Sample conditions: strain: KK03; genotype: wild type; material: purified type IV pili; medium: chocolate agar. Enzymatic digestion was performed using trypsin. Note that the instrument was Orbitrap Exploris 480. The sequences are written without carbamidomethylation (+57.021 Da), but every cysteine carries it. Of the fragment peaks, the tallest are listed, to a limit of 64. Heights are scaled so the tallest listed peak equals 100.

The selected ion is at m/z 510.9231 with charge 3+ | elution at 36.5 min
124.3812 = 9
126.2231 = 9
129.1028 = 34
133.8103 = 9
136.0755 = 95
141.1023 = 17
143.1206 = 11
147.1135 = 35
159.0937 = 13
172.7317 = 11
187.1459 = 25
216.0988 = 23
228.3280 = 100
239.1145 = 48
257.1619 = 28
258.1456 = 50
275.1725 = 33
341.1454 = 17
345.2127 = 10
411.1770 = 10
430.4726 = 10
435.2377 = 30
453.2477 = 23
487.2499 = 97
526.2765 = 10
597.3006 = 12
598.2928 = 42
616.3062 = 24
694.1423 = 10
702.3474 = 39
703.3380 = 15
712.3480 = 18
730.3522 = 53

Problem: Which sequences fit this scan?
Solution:
* HTLTYNVSQPDQK (99%)

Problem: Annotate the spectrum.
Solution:
129.10,y1-H2O
136.08,immonium Y
147.11,y1
216.10,internal-SQ
239.11,b2
257.16,y2-H2O
258.15,y2-NH3
275.17,y2
341.15,internal-QPD
435.24,b4-H2O
453.25,b4
487.25,y4
597.30,y5-H2O
598.29,b5-H2O
616.31,b5
702.35,y6
712.35,b6-H2O
730.35,b6

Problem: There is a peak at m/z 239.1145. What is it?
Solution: At m/z 239.1145 the ion is b2, which denotes the first 2 residues (HT), charge 1+.

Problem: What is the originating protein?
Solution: Lipoprotein GNA1870 C terminal like (NCTC10529_00687, A0AAX2J235), residues 147 to 159.

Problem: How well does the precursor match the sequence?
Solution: Theory gives m/z 510.9231; the error is then 0.0 ppm.

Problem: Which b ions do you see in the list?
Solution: b2, b4, b5 and b6.